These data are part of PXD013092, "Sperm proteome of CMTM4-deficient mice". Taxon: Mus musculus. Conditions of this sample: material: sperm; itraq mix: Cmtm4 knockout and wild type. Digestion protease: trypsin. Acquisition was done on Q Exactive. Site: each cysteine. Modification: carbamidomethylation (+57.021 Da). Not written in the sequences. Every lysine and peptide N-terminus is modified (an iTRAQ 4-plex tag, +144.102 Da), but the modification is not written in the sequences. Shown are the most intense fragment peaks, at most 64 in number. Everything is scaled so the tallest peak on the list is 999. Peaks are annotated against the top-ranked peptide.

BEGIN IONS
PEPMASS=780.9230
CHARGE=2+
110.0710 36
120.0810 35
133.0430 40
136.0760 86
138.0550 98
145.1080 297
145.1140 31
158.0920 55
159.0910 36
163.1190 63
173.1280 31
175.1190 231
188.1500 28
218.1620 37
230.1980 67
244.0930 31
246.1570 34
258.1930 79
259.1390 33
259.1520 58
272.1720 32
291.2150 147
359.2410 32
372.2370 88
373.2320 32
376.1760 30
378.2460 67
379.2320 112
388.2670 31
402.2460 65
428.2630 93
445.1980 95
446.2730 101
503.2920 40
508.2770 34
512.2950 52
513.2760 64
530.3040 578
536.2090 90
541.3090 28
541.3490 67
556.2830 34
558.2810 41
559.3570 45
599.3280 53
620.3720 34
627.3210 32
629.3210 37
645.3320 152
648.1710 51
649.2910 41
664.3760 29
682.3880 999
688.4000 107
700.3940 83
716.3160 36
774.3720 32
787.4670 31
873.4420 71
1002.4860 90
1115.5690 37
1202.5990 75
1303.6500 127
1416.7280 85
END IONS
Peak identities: 145.1080 = intact tag, 158.0920 = y1-17, 175.1190 = y1, 230.1980 = a1, 258.1930 = b1, 359.2410 = b2, 402.2460 = y3, 428.2630 = b3-18, 446.2730 = b3, 512.2950 = y4-18, 513.2760 = y4-17, 530.3040 = y4, 541.3490 = b4-18, 559.3570 = b4, 645.3320 = y5, 688.4000 = b5, 774.3720 = y6, 787.4670 = b6, 873.4420 = y7, 1002.4860 = y8, 1115.5690 = y9, 1202.5990 = y10, 1303.6500 = y11
Interpretation: ITSLEVEN[+0.9840]QNLR
Estimated probability: 99%
Other candidates: nothing close
Modified residues: deamidation on N8
Formula: C63[13C]3H113N18[15N]O24
Mass error: +2.4 ppm
Explained intensity: 45%
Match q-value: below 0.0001
Protein: Elongation factor 1-delta (Eef1d, P57776)
Position in protein: 84-95
Organism: Mus musculus
Observed mass: 1559.831 Da
Order not shown by the fragments: N10-L11